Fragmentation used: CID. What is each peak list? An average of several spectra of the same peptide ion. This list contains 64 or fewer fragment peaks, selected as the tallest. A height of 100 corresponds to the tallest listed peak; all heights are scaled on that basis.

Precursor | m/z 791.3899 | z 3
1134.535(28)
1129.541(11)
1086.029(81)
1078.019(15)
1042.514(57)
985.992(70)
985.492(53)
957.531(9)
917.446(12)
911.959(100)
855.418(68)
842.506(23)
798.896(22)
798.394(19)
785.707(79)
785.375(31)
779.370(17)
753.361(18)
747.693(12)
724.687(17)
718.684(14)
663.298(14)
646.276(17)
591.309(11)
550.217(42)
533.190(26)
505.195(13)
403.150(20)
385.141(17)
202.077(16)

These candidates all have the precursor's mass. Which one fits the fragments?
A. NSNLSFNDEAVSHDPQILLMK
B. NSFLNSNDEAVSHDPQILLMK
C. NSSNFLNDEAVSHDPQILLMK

(C)
Matched fragment ions of the b and y series: 9 for A, 9 for B and 14 for C.

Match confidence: 0.99
Ion assignments:
842.506	y7
957.531	y8
591.309	y10 2+
798.394	y14 2+
855.418	y15 2+
911.959	y16 2+
985.492	y17 2+
1042.514	y18 2+
1086.029	y19 2+
1129.541	y20 2+
753.361	y20 3+
202.077	b2
403.150	b4
550.217	b5
663.298	b6
385.141	b4-H2O
533.190	b5-NH3
646.276	b6-NH3
785.375	prec-H2O 3+
785.707	prec-NH3 3+
798.896	y14 2+ M+1
985.992	y17 2+ M+1